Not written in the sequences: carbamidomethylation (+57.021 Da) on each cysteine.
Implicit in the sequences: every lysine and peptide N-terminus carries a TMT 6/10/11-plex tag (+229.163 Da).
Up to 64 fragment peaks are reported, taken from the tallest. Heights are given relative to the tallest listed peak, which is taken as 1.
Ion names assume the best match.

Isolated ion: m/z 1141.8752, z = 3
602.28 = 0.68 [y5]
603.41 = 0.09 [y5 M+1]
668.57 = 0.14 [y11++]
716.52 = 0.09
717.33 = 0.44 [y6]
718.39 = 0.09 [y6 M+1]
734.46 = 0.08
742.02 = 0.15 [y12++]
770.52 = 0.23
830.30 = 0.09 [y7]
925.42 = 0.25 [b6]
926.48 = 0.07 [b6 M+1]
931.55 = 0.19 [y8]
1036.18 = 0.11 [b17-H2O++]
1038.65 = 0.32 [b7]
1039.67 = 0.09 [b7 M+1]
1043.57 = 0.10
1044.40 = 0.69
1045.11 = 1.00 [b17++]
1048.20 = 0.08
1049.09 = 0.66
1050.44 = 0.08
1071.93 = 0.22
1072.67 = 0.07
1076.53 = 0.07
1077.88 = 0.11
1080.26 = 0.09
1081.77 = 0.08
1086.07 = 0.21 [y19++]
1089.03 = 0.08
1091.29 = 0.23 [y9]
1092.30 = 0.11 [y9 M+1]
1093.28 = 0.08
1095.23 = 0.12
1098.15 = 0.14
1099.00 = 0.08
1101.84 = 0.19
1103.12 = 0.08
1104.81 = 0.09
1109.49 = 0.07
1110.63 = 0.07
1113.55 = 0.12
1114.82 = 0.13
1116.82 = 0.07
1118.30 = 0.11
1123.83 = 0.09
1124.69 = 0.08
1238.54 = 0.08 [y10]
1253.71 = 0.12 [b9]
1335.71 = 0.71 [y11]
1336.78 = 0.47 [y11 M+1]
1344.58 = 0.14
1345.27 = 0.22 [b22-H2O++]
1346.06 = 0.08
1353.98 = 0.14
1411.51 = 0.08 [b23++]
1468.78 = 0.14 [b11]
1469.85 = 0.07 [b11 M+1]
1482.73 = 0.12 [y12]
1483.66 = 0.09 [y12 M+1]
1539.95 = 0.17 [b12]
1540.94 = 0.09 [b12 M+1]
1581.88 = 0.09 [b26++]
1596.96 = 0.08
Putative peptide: STFFNVLTNSQASAEN(+0.98)FPFCTIDPNESR
How sure: tentative
Lower-ranked matches: STFFNVLTNSQASAENFPFCTIDPNESR via the M+1 peak (doubtful); STFFNVLTNSQ(+0.98)ASAENFPFCTIDPNESR (doubtful)

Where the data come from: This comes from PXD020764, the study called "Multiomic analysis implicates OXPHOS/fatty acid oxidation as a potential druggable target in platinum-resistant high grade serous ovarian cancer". The sample was obtained from Homo sapiens. Recorded for this sample: material: cells; health: high grade serous ovarian cancer; extract: acetyl-lysine peptide enrichment (acetylome); multiplexed conditions: cell line pairs (platinum-sensitive and resistant), carboplatin 8 h, 24 h or vehicle, plus bridge channel. Peptides were generated by digestion with trypsin. Spectra were acquired by CID fragmentation; the instrument was Orbitrap Fusion. Fragments were measured at unit resolution, so match them within 0.5 m/z.